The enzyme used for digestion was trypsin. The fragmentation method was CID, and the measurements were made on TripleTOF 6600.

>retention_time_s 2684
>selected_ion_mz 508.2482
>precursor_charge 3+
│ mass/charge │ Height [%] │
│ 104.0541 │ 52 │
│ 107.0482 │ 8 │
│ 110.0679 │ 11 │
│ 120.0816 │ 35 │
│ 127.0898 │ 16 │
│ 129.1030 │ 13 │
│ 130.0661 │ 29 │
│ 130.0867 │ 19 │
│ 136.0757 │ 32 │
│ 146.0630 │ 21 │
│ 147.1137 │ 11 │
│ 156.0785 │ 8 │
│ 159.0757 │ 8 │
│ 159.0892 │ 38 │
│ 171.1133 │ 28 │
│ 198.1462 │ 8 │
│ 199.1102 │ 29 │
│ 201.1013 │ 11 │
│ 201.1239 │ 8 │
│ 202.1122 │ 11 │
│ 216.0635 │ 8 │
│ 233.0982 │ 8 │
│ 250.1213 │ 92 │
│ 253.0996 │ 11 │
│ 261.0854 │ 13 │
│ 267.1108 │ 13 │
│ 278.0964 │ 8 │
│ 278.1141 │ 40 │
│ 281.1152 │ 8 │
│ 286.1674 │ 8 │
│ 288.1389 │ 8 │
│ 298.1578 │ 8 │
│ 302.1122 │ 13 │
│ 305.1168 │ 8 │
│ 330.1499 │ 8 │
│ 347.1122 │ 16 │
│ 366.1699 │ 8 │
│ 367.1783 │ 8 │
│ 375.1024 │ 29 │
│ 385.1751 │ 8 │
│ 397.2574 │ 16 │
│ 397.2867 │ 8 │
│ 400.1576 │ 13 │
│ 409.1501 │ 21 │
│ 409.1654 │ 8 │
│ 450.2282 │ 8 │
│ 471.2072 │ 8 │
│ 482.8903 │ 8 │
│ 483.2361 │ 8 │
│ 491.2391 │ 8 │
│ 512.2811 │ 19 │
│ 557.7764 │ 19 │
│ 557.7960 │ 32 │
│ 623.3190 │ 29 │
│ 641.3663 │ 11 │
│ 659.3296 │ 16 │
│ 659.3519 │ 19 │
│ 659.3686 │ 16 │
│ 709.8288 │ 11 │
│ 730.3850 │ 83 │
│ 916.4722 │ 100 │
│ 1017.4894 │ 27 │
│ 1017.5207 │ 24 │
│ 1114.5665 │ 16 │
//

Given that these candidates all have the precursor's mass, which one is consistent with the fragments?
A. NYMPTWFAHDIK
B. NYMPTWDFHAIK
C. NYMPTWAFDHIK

Answer C: NYMPTWAFDHIK. Matched fragment ions of the b and y series: 10 for A, 9 for B and 12 for C.

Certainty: very high, 99%
What each peak is:
916.4722  y(7)
250.1213  a(2)
730.3850  y(6)
104.0541  imm(M)
278.1141  b(2)
159.0892  imm(W)
120.0816  imm(F)
136.0757  imm(Y)
557.7960  y(9)(2+)
199.1102  PT internal
623.3190  y(10)(2+)
171.1133  PT-CO internal
1017.5207  y(8)
409.1501  b(3)
130.0867  y(1)-NH3
512.2811  y(4)
659.3519  y(5)
397.2574  y(3)
1114.5665  y(9)
129.1030  y(1)-H2O
261.0854  b(2)-NH3
147.1137  y(1)
330.1499  MPT internal
450.2282  y(7)-NH3(2+)